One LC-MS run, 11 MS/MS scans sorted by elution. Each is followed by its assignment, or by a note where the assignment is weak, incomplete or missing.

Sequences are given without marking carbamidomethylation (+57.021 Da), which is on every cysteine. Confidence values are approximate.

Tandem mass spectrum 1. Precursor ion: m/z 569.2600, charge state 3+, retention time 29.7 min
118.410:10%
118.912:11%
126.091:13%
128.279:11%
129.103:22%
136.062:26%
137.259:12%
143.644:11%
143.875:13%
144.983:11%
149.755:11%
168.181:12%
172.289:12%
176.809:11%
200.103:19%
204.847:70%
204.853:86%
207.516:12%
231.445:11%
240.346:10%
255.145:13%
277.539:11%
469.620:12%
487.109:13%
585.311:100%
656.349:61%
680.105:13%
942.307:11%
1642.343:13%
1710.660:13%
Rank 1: unidentified

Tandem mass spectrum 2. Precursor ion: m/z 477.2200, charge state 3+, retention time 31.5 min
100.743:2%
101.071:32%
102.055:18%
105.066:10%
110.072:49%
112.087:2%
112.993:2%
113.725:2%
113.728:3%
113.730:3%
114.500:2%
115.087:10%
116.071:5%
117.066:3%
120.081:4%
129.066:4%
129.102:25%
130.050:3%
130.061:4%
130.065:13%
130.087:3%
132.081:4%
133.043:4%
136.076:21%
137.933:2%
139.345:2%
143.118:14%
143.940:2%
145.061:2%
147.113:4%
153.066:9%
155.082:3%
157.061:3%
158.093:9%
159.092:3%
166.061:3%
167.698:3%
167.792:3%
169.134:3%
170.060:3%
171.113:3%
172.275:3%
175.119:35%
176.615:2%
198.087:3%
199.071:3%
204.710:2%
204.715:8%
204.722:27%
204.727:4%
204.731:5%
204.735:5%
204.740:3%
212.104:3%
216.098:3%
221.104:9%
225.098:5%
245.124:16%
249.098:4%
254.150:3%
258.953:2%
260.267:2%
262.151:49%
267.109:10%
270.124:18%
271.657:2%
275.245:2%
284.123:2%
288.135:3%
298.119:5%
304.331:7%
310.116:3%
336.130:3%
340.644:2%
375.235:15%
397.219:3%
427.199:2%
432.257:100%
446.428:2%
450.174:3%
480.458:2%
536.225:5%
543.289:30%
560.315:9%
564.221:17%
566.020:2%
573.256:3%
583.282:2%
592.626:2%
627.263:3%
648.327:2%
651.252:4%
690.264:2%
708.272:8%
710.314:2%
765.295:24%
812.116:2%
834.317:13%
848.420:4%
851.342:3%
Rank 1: EWEHSGGSQGISR
Estimated confidence: 95%
Matched peaks: 175.12: y1, 262.15: y2, 375.24: y3, 432.26: y4, 560.32: y5, 848.42: y9, 158.09: y1-NH3, 245.12: y2-NH3, 543.29: y5-NH3, 271.66: y5-H2O++, 298.12: b2-H2O, 564.22: b4-H2O, 651.25: b5-H2O, 708.27: b6-H2O, 765.30: b7-H2O, 102.06: a1, 288.14: a2, 117.07: int(SG-CO), 143.12: int(GI-CO), 145.06: int(SG), 171.11: int(GI), 198.09: int(SQ-H2O), 216.10: int(SQ), 225.10: int(HS), 249.10: int(EH-H2O), 267.11: int(EH), 101.07: Imm-Q, 110.07: Imm-H, 112.09: Imm-R-NH3, 159.09: Imm-W

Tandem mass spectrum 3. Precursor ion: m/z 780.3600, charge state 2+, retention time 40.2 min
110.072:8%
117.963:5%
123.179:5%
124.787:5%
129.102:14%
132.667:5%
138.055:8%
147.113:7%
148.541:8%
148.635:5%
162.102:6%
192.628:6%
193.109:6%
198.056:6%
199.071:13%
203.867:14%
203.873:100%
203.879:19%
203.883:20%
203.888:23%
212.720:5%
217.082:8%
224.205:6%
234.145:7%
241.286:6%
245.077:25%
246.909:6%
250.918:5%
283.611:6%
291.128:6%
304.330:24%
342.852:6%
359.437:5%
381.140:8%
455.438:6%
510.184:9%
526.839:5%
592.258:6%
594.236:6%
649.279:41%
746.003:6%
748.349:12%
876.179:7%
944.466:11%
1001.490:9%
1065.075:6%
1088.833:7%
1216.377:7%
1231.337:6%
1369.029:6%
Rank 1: EDLSNGPVVGNEDSK
Estimated confidence: 95%
Matched peaks: 147.11: y1, 234.15: y2, 592.26: y5, 649.28: y6, 748.35: y7, 944.47: y9, 1001.49: y10, 245.08: b2, 129.10: y1-H2O, 217.08: a2

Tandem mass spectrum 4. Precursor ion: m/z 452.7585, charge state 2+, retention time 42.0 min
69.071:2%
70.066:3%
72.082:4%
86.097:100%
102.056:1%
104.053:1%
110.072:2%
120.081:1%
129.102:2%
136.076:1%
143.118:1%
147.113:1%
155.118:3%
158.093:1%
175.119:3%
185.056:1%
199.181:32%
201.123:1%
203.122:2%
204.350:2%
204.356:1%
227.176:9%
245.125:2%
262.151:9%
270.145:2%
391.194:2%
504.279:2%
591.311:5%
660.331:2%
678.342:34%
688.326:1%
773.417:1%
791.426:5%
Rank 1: ILSSLESR
Estimated confidence: 99%
Matched peaks: 175.12: y1, 262.15: y2, 391.19: y3, 504.28: y4, 591.31: y5, 678.34: y6, 791.43: y7, 227.18: b2, 158.09: y1-NH3, 245.13: y2-NH3, 660.33: y6-H2O, 773.42: y7-H2O, 199.18: a2, 201.12: int(LS), 86.10: Imm-L/I, 102.06: Imm-E

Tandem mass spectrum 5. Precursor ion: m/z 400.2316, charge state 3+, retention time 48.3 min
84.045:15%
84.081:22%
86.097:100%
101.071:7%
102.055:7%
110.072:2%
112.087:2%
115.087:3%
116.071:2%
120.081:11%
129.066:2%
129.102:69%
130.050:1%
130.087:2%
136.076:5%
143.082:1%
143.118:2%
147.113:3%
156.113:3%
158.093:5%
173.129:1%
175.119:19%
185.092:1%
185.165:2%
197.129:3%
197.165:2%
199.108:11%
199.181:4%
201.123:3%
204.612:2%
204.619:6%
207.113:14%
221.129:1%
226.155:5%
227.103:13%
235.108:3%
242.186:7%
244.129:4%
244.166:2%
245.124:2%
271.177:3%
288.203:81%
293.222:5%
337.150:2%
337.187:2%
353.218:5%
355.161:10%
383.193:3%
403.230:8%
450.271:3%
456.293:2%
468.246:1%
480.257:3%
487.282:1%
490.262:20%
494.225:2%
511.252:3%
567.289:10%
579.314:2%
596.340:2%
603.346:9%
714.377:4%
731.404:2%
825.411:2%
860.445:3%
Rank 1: LKPEQLSDLR
Estimated confidence: 99%
Matched peaks: 175.12: y1, 288.20: y2, 403.23: y3, 490.26: y4, 603.35: y5, 731.40: y6, 860.45: y7, 242.19: b2, 596.34: b5, 158.09: y1-NH3, 271.18: y2-NH3, 714.38: y6-NH3, 450.27: b4-H2O, 579.31: b5-NH3, 173.13: int(LS-CO), 199.11: int(PE-CO), 201.12: int(LS), 226.16: int(KP), 227.10: int(PE), 337.15: int(PEQ-H2O), 355.16: int(PEQ), 468.25: int(PEQL), 84.05: Imm-E-H2O, 84.08: Imm-K-NH3, 86.10: Imm-L/I, 101.07: Imm-Q, 102.06: Imm-E, 112.09: Imm-R-NH3

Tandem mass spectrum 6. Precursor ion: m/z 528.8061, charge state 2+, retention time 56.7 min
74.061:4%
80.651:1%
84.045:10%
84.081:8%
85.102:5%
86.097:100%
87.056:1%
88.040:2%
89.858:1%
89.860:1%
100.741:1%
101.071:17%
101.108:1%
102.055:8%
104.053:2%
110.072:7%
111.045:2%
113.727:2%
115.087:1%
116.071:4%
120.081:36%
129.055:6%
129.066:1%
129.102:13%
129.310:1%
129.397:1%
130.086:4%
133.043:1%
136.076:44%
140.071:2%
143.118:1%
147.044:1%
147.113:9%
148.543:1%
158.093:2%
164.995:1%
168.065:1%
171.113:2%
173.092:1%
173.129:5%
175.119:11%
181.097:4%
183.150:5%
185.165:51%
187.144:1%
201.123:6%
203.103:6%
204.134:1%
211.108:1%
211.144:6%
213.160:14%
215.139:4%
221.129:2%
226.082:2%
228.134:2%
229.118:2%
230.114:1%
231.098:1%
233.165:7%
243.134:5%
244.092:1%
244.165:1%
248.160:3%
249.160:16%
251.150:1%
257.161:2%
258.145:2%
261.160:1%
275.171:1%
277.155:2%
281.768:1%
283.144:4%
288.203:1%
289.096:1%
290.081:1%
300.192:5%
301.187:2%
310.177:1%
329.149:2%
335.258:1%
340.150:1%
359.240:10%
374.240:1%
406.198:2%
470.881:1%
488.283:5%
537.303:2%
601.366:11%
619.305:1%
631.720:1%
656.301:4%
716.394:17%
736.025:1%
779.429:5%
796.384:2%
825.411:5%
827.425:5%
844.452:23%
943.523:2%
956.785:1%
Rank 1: LVQDLEAIR
Estimated confidence: 99%
Matched peaks: 175.12: y1, 288.20: y2, 359.24: y3, 488.28: y4, 601.37: y5, 301.19: y5++, 716.39: y6, 844.45: y7, 943.52: y8, 213.16: b2, 158.09: y1-NH3, 827.43: y7-NH3, 185.17: a2, 201.12: int(DL-CO), 215.14: int(LE-CO), 228.13: int(VQ), 229.12: int(DL), 243.13: int(LE), 244.09: int(QD), 84.05: Imm-E-H2O, 86.10: Imm-L/I, 88.04: Imm-D, 101.07: Imm-Q, 102.06: Imm-E

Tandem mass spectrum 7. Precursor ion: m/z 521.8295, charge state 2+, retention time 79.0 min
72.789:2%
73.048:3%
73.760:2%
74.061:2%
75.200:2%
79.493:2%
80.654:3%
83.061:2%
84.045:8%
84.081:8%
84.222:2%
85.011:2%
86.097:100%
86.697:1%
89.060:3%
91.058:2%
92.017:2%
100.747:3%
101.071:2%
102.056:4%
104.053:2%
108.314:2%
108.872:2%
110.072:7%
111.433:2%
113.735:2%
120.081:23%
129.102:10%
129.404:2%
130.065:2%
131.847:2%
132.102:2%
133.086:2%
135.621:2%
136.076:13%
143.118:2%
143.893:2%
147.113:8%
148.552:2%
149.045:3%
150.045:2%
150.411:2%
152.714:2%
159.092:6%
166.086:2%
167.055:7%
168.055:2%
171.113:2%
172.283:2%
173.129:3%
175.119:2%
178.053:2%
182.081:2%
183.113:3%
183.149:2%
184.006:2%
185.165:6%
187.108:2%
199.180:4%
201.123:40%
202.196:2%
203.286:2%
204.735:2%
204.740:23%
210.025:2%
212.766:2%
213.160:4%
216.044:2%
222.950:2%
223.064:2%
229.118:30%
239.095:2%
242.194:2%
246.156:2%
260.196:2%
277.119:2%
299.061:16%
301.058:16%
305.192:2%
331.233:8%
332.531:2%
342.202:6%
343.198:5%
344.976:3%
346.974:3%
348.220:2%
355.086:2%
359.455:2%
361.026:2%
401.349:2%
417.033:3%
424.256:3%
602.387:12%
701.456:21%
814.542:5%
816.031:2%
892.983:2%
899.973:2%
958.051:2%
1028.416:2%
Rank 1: DLIVASIALK
Estimated confidence: 75%
Matched peaks: 147.11: y1, 260.20: y2, 331.23: y3, 602.39: y6, 701.46: y7, 814.54: y8, 229.12: b2, 342.20: b3, 129.10: y1-H2O, 201.12: a2, 143.12: int(VA-CO), 171.11: int(VA), 185.17: int(IV-CO), 213.16: int(IV), 343.20: int(ASIA), 84.08: Imm-K-NH3, 86.10: Imm-L/I

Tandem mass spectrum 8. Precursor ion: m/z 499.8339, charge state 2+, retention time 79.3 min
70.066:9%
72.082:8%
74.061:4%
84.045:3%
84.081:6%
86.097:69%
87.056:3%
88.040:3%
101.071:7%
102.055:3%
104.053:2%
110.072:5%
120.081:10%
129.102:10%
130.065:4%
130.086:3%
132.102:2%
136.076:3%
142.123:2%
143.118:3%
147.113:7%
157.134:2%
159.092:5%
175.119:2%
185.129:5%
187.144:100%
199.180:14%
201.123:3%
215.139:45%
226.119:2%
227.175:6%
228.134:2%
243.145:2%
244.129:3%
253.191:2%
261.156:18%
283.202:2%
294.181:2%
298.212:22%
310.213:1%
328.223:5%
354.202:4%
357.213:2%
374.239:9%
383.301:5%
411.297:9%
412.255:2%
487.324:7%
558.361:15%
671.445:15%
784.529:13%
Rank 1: unidentified

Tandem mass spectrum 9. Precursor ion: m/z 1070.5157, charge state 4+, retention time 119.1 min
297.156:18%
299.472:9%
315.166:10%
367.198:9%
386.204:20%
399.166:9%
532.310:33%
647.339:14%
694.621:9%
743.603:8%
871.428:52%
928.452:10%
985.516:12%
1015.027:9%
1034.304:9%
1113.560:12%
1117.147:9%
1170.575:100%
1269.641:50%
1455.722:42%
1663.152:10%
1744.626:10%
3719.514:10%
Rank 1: VSQAGTLAWIQWDHPNMPWDFTELWVGELSHDGQSLK
Estimated confidence: 90%
Matched peaks: 532.31: y5, 647.34: y6, 871.43: y8, 1113.56: y10, 1170.58: y11, 1269.64: y12, 1455.72: y13, 315.17: b3, 386.20: b4, 297.16: b3-H2O, 399.17: int(PWD)

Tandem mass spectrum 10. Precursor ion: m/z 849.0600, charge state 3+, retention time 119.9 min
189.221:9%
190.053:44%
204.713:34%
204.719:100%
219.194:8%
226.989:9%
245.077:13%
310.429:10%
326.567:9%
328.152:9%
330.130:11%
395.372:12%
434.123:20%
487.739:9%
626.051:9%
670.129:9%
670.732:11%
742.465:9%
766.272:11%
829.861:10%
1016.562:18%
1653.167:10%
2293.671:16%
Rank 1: [Acetyl]-M[Oxidation]DEFQGAEETSFVVDEVSNIIK
Estimated confidence: 60%
Matched peaks: 1016.56: y9, 190.05: b1, 434.12: b3, 766.27: b6, 330.13: int(AEE)

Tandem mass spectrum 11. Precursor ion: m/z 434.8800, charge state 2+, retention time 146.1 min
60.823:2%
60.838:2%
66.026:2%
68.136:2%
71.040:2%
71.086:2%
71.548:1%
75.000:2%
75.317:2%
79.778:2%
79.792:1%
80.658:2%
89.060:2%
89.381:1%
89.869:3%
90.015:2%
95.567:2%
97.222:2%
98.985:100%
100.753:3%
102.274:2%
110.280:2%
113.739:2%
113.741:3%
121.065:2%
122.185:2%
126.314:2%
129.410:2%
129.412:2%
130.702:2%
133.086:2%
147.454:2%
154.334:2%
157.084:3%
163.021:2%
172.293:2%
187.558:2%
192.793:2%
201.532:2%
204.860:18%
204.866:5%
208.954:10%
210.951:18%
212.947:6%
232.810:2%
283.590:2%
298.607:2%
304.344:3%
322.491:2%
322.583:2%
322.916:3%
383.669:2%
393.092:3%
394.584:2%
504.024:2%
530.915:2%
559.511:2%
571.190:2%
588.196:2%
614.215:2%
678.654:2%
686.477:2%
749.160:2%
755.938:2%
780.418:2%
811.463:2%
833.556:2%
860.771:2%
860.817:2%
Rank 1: not identified

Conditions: Digestion was done with trypsin. What were the spectra measured on? Q Exactive.